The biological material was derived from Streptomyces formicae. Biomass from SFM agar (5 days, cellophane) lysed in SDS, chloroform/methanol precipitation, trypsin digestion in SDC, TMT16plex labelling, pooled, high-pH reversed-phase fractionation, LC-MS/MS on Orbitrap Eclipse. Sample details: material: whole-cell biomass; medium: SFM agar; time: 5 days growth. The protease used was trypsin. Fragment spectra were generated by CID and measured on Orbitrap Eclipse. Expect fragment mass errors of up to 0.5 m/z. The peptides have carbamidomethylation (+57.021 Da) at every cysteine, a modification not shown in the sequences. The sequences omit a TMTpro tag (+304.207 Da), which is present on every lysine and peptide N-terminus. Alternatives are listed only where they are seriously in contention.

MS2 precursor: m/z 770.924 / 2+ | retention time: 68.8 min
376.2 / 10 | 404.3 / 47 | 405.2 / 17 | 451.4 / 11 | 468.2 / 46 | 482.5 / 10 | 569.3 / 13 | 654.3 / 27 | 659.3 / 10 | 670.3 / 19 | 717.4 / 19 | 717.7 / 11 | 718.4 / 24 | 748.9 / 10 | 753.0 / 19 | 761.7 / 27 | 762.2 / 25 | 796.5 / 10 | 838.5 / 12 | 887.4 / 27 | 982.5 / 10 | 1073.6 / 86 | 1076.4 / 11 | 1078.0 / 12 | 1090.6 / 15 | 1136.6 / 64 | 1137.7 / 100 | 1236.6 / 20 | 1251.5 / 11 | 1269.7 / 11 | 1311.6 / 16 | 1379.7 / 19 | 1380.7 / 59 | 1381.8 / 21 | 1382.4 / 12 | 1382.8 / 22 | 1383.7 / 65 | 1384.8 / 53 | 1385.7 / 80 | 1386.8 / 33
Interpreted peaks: y(9) at 887.4, y(10) +W at 1073.6, b(1) +Y at 468.2, b(2) +W at 654.3, b(4) +LA at 838.5, b(6) +SG at 982.5, b(9) +STV at 1269.7, b(9)-H2O at 1251.5, p-H2O++ at 761.7
First choice: YWLASGSTVPR
Chance of being right: 98%
Competing matches: nothing close
Molecular formula: C65[13C]7H110N16[15N]2O19
Calculated monoisotopic mass: 1539.8370 Da
Intensity explained: 23%
Bonds covered: 5 of 10
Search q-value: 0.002
Source protein: Transcriptional regulator, TetR family (KY5_5278c, A0A291QFK6)
Species: Streptomyces formicae